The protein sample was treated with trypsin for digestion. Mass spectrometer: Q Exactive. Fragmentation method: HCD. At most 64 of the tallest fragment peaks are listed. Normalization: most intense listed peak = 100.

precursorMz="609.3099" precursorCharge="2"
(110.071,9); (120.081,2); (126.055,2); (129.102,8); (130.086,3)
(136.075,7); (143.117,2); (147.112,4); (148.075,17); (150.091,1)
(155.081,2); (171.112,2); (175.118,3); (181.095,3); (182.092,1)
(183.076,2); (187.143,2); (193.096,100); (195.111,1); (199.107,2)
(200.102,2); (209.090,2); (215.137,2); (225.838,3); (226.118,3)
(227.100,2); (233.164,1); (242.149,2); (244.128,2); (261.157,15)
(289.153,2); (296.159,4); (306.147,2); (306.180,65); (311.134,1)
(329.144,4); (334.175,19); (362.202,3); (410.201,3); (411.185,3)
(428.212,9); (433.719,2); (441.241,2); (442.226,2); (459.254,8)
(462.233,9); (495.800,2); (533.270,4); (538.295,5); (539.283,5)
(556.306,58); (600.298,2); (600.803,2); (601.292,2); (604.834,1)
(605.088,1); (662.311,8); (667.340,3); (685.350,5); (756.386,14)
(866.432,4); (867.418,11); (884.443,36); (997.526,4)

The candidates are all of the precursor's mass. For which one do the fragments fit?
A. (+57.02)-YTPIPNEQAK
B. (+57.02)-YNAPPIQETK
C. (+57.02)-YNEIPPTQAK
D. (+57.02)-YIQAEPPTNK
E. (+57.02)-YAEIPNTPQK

Selected: D, (+57.02)-YIQAEPPTNK. b and y ions matched in the spectrum: 2 for A, 2 for B, 2 for C, 13 for D and 2 for E.

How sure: 0.85
What each peak is: 129.10 is y1-H2O, 130.09 is y1-NH3, 136.08 is Imm-Y, 147.11 is y1, 171.11 is internal PT-CO, 181.10 is internal PT-H2O, 193.10 is a1, 195.11 is internal PP, 199.11 is internal PT, 200.10 is internal QA, 209.09 is internal EP-H2O, 227.10 is internal EP, 242.15 is internal IQ, 244.13 is y2-NH3, 261.16 is y2, 296.16 is internal PPT, 306.18 is a2, 311.13 is internal QAE-H2O, 329.14 is internal QAE, 334.18 is b2, 362.20 is y3, 410.20 is internal PPTN, 433.72 is y8-H2O 2+, 441.24 is y4-H2O, 442.23 is y4-NH3, 459.25 is y4, 462.23 is b3, 533.27 is b4, 538.30 is y5-H2O, 539.28 is y5-NH3, 556.31 is y5, 600.30 is parent-H2O 2+, 662.31 is b5, 667.34 is y6-H2O, 685.35 is y6, 756.39 is y7, 866.43 is y8-H2O, 867.42 is y8-NH3, 884.44 is y8, 997.53 is y9